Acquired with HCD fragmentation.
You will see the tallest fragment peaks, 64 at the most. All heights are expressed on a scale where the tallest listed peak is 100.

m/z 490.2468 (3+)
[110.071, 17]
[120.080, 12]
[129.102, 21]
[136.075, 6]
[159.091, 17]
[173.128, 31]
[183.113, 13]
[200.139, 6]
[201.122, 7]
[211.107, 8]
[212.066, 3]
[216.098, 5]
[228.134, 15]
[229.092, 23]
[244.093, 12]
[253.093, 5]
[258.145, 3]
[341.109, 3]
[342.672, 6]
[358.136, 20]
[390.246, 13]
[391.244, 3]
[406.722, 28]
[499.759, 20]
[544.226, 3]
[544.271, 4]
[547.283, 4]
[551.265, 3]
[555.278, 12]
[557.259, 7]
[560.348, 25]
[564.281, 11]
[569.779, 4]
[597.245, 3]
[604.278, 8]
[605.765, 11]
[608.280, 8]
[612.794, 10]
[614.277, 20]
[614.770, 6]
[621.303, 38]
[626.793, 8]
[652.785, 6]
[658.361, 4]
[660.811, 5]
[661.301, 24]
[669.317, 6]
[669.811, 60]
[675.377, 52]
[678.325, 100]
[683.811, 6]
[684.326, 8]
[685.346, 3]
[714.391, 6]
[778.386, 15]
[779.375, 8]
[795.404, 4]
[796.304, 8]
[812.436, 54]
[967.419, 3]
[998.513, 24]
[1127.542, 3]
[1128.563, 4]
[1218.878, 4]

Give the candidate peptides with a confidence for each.
- INNEWHDAVSRK	99%

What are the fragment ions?
390.246 = y_3, 560.348 = y_5, 675.377 = y_6, 812.436 = y_7, 406.722 = y_7(2+), 998.513 = y_8, 499.759 = y_8(2+), 564.281 = y_9(2+), 621.303 = y_10(2+), 678.325 = y_11(2+), 228.134 = b_2, 129.102 = y_1-H2O, 795.404 = y_7-NH3, 555.278 = y_9-H2O(2+), 612.794 = y_10-NH3(2+), 669.317 = y_11-H2O(2+), 669.811 = y_11-NH3(2+), 211.107 = b_2-NH3, 200.139 = a_2, 216.098 = internal-NE-CO, 229.092 = internal-NN, 244.093 = internal-NE, 253.093 = internal-HD, 258.145 = internal-AVS, 358.136 = internal-NNE, 110.071 = imm. H, 159.091 = imm. W